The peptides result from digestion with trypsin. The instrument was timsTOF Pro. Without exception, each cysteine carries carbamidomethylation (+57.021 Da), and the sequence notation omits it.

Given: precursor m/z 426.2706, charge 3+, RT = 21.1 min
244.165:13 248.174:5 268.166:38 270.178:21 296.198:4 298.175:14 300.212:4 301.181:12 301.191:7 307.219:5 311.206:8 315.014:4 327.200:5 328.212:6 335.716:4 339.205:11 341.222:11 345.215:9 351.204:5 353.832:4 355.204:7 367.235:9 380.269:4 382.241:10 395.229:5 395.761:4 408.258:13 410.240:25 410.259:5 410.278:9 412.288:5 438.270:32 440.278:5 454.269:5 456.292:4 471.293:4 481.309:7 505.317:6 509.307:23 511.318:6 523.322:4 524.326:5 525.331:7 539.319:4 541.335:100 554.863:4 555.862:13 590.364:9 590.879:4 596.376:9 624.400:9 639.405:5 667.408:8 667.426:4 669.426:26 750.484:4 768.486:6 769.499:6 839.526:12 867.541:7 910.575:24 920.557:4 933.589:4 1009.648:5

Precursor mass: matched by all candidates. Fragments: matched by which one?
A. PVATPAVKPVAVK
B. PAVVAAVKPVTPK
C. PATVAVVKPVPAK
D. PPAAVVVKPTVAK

Answer: B

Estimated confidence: secure
Labelled peaks: 244.165 -> y2+, 268.166 -> b3+, 298.175 -> internal PVT, 327.200 -> y3-H2O+, 345.215 -> y3+, 367.235 -> b4+, 395.229 -> internal PVTP, 408.258 -> b9-H2O++, 410.278 -> a5+, 438.270 -> b5+, 505.317 -> y10++, 509.307 -> b6+, 523.322 -> y5-H2O+, 541.335 -> y5+, 554.863 -> y11++, 590.364 -> b7-H2O+, 669.426 -> y6+, 750.484 -> y7-H2O+, 768.486 -> y7+, 839.526 -> y8+, 910.575 -> y9+, 1009.648 -> y10+